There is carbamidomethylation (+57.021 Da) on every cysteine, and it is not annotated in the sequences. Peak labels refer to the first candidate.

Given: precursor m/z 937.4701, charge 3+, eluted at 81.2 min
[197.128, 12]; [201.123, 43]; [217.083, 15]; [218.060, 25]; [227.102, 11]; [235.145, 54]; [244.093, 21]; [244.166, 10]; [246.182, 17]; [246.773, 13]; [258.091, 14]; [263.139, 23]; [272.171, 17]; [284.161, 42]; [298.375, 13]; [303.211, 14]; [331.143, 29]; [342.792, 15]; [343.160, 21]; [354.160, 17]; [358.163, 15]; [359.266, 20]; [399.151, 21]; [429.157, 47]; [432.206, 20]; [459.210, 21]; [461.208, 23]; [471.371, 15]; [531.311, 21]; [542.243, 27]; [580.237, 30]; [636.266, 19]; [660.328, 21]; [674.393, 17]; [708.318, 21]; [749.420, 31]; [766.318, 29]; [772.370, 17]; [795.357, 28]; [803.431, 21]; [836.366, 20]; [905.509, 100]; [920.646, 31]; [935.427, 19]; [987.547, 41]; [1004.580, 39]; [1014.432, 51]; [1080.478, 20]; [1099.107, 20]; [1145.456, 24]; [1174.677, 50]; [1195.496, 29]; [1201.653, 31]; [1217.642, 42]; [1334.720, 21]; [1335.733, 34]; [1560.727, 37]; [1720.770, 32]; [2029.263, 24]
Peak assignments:
* 246.182 = y2 +VK
* 359.266 = y3 +L
* 749.420 = y6 +DQF
* 905.509 = y8 +GV
* 1004.580 = y9 +V
* 1174.677 = y11 +GL
* 1334.720 = y12 +C
* 263.139 = b2 +YV
* 836.366 = b7
* 935.427 = b8 +V
* 987.547 = y9-NH3
* 461.208 = b4-H2O
* 235.145 = a2
* 331.143 = internal ICG
* 343.160 = internal VDQ
* 358.163 = internal IED
* 429.157 = internal PCGN
* 459.210 = internal ESIE
* 542.243 = internal PCGNI
* 1335.733 = y12 13C
Suggested sequence: YVESIEDVPCGNICGLVGVDQFLVK (prob. 90%)
Calculated mass: 2809.3667 Da | Explained intensity: 42% | Bonds covered: 10 of 24 | Source protein: Tr-type G domain-containing protein (RRG08_002139, A0AAE0ZAJ6) | Residues: 441-465 | Protein's organism: Elysia crispata | Measured neutral mass: 2809.388 Da | Residues the ladder does not order: Y1-V2, E3-D7, P9-I13, G15-L16, G18-V19, D20-F22, V24-K25

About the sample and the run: The sample derives from Elysia crispata. Experimental condition: material: mucus; time: adult. The digest was prepared with trypsin. Data were collected with HCD fragmentation on Q Exactive.